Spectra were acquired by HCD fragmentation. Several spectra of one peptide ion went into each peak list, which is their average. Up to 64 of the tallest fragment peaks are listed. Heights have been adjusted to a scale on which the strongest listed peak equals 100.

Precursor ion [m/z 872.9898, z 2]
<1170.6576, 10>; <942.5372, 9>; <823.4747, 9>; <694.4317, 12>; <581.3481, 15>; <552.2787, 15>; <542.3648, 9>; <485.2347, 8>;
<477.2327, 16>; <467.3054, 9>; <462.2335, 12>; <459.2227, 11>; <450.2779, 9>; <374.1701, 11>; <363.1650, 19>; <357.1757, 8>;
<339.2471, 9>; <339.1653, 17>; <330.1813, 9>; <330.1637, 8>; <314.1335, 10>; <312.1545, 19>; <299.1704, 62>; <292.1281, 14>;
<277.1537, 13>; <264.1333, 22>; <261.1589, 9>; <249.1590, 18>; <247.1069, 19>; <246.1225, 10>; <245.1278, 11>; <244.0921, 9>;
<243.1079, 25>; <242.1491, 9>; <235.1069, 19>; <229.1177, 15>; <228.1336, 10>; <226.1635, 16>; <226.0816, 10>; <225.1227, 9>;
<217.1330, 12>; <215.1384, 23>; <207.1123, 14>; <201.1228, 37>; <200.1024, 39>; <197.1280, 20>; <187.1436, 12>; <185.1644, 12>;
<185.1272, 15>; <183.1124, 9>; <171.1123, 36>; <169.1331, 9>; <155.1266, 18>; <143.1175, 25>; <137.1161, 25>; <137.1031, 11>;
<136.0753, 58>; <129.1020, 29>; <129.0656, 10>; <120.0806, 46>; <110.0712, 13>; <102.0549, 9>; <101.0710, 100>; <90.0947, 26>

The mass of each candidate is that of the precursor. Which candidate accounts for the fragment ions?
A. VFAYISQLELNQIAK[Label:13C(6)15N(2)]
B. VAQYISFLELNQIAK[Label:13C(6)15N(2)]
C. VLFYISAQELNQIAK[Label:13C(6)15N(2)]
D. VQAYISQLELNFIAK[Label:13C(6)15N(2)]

Candidate B, VAQYISFLELNQIAK[Label:13C(6)15N(2)]. Series b and y, matched ions: 7 for A, 11 for B, 7 for C and 8 for D.

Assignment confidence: almost certain
Annotation:
ion	m/z
Q immonium	101.0710
E immonium	102.0549
F immonium	120.0806
Y immonium	136.0753
y1-H2O	137.1161
a2	143.1175
y1	155.1266
b2	171.1123
y2	226.1635
b3	299.1704
internal-ELN-H2O	339.1653
y3	339.2471
internal-ELN	357.1757
internal-AQY	363.1650
y4-NH3	450.2779
b4	462.2335
y4	467.3054
internal-SFLE	477.2327
internal-ELNQ	485.2347
y5	581.3481
y6	694.4317
y7	823.4747
y10	1170.6576